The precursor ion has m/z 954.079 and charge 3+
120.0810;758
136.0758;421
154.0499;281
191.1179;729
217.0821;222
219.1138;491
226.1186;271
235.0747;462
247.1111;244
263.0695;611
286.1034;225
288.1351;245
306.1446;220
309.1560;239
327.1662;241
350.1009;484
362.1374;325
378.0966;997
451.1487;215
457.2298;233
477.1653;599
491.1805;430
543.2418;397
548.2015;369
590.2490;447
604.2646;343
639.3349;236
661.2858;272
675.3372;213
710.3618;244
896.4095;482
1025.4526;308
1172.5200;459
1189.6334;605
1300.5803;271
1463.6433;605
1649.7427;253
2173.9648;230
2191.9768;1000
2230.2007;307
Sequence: AFSM(+15.99)DTPGATTDSVYQFEGEDYREK, 90%
Modified residues: oxidation on M4
Molecular formula: C123H178N30O47S
Explained intensity: 59%
Bonds covered: 9 of 24
Observed mass: 2859.215 Da
Stretches of unproven order: A1-F2, M4-T6, P7-D12, S13-V14, G19-K25
Fragment ions:
120.0810;758 [immonium F]
136.0758;421 [immonium Y]
154.0499;281 [?]
191.1179;729 [a2+]
217.0821;222 [int. DT]
219.1138;491 [b2+]
226.1186;271 [int. PGA]
235.0747;462 [int. SM(+15.99)]
247.1111;244 [?]
263.0695;611 [int. M(+15.99)D]
286.1034;225 [?]
288.1351;245 [b3-H2O+]
306.1446;220 [b3+]
309.1560;239 [?]
327.1662;241 [int. TPGA]
350.1009;484 [int. SM(+15.99)D]
362.1374;325 [?]
378.0966;997 [?]
451.1487;215 [int. SM(+15.99)DT]
457.2298;233 [?]
477.1653;599 [?]
491.1805;430 [?]
543.2418;397 [int. PGATTD]
548.2015;369 [?]
590.2490;447 [?]
604.2646;343 [?]
639.3349;236 [?]
661.2858;272 [?]
675.3372;213 [?]
710.3618;244 [?]
896.4095;482 [y7+]
1025.4526;308 [y8+]
1172.5200;459 [y9+]
1189.6334;605 [?]
1300.5803;271 [y10+]
1463.6433;605 [y11+]
1649.7427;253 [y13+]
2173.9648;230 [y19-H2O+]
2191.9768;1000 [y19+]
2230.2007;307 [?]

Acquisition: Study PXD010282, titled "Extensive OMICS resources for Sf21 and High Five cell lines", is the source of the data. Species in the dataset: Spodoptera frugiperda and Trichoplusia ni. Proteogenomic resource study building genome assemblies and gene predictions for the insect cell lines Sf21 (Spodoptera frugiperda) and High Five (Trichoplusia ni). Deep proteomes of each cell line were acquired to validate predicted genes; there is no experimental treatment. Experimental condition: strain: Sf21; material: cells; extract: tryptic peptides, high pH reversed-phase prefractionated; method: MaxQuant Andromeda peak list, HCD FTMS. Protein cleavage by trypsin. Processing: isotope clusters collapsed and converted to charge 1; other peaks left as measured.